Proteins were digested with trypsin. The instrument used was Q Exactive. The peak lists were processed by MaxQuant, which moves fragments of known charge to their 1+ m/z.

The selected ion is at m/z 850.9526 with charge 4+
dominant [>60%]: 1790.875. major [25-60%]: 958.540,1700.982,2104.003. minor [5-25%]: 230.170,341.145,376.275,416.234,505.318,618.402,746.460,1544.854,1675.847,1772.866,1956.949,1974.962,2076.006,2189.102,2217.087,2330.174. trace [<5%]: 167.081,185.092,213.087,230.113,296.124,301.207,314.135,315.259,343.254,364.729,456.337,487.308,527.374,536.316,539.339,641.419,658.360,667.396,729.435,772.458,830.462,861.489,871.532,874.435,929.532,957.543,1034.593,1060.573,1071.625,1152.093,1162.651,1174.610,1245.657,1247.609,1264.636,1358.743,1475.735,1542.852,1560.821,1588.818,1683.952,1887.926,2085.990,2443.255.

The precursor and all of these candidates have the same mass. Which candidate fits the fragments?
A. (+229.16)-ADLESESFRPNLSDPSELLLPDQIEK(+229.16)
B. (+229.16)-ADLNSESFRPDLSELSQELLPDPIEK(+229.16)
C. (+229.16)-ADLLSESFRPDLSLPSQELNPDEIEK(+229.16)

Best fit: A

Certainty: 0.99
Ion assignments: 376.275 = y1, 505.318 = y2, 618.402 = y3, 746.460 = y4, 861.489 = y5, 958.540 = y6, 1071.625 = y7, 536.316 = y7²⁺, 301.207 = b1, 416.234 = b2, 658.360 = b4, 874.435 = b6, 1264.636 = b9, 1475.735 = b11, 1588.818 = b12, 1675.847 = b13, 1790.875 = b14, 1887.926 = b15, 1974.962 = b16, 2104.003 = b17, 2217.087 = b18, 2330.174 = b19, 2443.255 = b20, 487.308 = y2-H2O, 729.435 = y4-NH3, 364.729 = y4-H2O²⁺, 1060.573 = y17-NH3²⁺, 1247.609 = b9-NH3, 1772.866 = b14-H2O, 1956.949 = b16-H2O, 2085.990 = b17-H2O, 1560.821 = a12, 2076.006 = a17, 2189.102 = a18, 167.081 = int PS-H2O, 185.092 = int PS, 213.087 = int DP, 296.124 = int PSE-H2O, 314.135 = int PSE, 341.145 = int PDQ, 230.170 = tag ion